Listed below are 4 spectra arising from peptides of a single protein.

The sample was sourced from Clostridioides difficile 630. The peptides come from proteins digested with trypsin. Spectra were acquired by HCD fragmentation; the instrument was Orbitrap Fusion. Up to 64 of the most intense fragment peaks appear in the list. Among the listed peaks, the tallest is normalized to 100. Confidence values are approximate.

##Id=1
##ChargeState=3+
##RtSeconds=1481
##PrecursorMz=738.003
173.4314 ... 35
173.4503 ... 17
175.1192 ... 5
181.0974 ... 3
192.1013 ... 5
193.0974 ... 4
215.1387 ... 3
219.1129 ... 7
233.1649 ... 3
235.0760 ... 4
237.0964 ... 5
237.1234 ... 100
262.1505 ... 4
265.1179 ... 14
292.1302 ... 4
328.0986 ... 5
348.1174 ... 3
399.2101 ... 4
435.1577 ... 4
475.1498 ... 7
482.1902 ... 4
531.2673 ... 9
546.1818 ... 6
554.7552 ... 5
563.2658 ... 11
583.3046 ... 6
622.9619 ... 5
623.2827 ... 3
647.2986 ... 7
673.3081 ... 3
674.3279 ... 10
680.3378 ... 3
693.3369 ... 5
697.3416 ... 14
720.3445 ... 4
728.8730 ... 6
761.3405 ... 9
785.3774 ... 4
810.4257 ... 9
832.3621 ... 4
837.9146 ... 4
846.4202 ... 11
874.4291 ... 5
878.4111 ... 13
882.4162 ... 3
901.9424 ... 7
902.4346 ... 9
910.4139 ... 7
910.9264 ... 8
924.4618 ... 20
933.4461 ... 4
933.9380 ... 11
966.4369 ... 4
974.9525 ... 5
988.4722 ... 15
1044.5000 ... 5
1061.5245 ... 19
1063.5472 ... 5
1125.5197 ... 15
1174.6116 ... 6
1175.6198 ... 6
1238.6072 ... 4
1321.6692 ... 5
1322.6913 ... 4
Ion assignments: a2 237.1234 | y8-CH4SO 924.4618 | y9-CH4SO 1061.5245 | y9 1125.5197 | y8 988.4722 | b2 265.1179 | y6-CH4SO 697.3416 | y15-CH4SO++ 878.4111 | y9++ 563.2658 | y9-CH4SO++ 531.2673 | y7-CH4SO 810.4257 | y6 761.3405 | y15++ 910.4139 | y5 647.2986 | y10-CH4SO M+1 1175.6198 | y10-CH4SO 1174.6116 | y12++ 728.8730 | y1 175.1192 | y11++ 693.3369 | y9-NH3++ 554.7552 | y7 874.4291 | y11-CH4SO 1321.6692 | y2 262.1505 | y10 1238.6072 | y3 399.2101 | y12-NH3++ 720.3445 | int(SM(+15.99)EA) 435.1577
Candidates:
* TYQSM(+15.99)EAFIHNLNTM(+15.99)HSR: 99%

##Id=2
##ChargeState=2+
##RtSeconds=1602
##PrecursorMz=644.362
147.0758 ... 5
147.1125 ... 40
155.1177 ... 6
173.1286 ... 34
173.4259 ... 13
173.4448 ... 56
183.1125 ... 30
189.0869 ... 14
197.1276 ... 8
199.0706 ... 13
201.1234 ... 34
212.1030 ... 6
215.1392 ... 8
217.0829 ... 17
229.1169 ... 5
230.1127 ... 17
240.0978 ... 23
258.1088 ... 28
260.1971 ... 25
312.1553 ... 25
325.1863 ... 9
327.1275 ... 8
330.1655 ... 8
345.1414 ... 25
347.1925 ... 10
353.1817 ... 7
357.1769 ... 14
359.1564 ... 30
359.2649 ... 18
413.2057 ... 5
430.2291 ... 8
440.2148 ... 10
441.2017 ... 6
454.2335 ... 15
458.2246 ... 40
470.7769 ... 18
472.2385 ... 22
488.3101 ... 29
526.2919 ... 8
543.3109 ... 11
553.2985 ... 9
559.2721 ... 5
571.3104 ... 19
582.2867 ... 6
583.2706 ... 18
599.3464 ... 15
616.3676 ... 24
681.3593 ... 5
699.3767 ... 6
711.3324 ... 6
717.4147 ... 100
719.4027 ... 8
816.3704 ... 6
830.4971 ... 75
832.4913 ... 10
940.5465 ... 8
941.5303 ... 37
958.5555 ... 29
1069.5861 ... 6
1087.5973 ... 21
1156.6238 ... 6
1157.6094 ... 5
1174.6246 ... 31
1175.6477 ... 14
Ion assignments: y6 717.4147 | y7 830.4971 | b4 458.2246 | y1 147.1125 | y8-NH3 941.5303 | b2 201.1234 | a2 173.1286 | y10 1174.6246 | int(TQE) 359.1564 | b2-H2O 183.1125 | y4 488.3101 | y8 958.5555 | int(EQ) 258.1088 | b3-H2O 312.1553 | int(SEQ) 345.1414 | y2 260.1971 | y5 616.3676 | int(EQ-H2O) 240.0978 | int(EQLT) 472.2385 | y9 1087.5973 | b5 571.3104 | y3 359.2649 | y8-H2O++ 470.7769 | int(SE) 217.0829 | int(TQ) 230.1127 | int(SE-CO) 189.0869 | int(QEV) 357.1769 | int(SE-H2O) 199.0706 | a5 543.3109 | b4-H2O 440.2148 | b5-H2O 553.2985 | a4 430.2291 | y8-H2O 940.5465 | int(SEQ-H2O) 327.1275 | b3 330.1655 | int(LT-H2O) 197.1276 | int(LT) 215.1392 | b4-NH3 441.2017 | y9-H2O 1069.5861 | y10-H2O 1156.6238 | int(TQ-H2O) 212.1030 | y10-NH3 1157.6094 | int(EV) 229.1169
Candidates:
* LSEQLTQEVIK: 99%

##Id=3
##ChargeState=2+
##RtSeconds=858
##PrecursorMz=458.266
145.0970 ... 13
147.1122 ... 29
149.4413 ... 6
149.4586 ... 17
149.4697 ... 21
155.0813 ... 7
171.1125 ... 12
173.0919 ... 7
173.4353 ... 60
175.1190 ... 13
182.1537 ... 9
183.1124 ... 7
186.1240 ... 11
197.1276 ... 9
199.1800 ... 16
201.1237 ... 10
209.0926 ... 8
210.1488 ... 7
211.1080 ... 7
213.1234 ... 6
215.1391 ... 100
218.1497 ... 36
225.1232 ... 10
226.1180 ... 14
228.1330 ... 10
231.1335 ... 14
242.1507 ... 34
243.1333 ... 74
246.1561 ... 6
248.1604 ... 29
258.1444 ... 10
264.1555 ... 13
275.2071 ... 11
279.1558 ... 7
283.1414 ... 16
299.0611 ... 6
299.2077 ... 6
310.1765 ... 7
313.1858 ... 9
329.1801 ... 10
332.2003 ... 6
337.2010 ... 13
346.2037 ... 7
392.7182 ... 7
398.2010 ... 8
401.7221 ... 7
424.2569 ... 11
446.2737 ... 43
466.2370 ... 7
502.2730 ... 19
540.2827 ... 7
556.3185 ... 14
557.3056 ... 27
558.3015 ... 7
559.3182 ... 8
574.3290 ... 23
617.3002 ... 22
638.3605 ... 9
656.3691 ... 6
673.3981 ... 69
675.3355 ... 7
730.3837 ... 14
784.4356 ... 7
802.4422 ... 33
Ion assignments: a2 215.1391 | b2 243.1333 | y6 673.3981 | y4 446.2737 | y7 802.4422 | y1 147.1122 | y5-NH3 557.3056 | y5 574.3290 | y6++ 337.2010 | y2 275.2071 | b2-H2O 225.1232 | int(VQ) 228.1330 | y7-H2O 784.4356 | y7++ 401.7221 | y5-NH3++ 279.1558 | y7-H2O++ 392.7182 | y6-NH3 656.3691
Candidates:
* LEVQGNKK: 99%

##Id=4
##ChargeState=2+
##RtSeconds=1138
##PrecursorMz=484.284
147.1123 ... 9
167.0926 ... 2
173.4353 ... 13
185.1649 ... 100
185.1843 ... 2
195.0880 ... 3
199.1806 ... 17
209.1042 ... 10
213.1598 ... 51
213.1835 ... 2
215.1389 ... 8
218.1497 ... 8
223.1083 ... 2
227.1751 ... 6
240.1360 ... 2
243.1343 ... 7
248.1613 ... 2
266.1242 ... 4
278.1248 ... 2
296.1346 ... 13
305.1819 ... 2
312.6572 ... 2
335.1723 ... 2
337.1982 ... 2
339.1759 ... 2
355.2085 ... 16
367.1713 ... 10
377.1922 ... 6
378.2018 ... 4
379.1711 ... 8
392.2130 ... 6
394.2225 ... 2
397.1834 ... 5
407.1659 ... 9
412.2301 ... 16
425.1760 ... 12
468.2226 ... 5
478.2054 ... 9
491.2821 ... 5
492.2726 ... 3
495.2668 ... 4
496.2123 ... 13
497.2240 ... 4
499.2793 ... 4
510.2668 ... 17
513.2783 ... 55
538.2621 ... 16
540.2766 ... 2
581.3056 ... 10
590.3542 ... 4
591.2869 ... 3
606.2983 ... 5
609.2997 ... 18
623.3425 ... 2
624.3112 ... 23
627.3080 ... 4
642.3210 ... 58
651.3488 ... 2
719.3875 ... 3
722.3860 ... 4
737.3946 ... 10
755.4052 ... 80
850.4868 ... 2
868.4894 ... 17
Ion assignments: a2 185.1649 | y7 755.4052 | y6 642.3210 | y5 513.2783 | b2 213.1598 | y6-H2O 624.3112 | int(LI-CO) 199.1806 | y8 868.4894 | y3 355.2085 | y4 412.2301 | int(TGH) 296.1346 | int(ETGH) 425.1760 | int(TGHA) 367.1713 | int(HA) 209.1042 | y7-H2O 737.3946 | y1 147.1123 | y2 218.1497 | int(IE-CO) 215.1389 | int(IE) 243.1343 | int(LI) 227.1751 | y5-H2O 495.2668 | int(GHA) 266.1242 | y7++ 378.2018 | int(GH) 195.0880 | int(GH-CO) 167.0926 | int(TGH-H2O) 278.1248 | y6-H2O++ 312.6572 | y4-H2O 394.2225 | y3-H2O 337.1982
Candidates:
* VLIETGHAK: 99%

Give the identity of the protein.
Anaerobic ribonucleoside triphosphate reductase (nrdD, Q18CJ6).

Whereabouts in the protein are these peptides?
LSEQLTQEVIK (43-53), VLIETGHAK (76-84), TYQSMEAFIHNLNTMHSR (334-351), LEVQGNKK (524-531).

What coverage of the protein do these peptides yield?
Out of 783 residues, 46; that is 6%.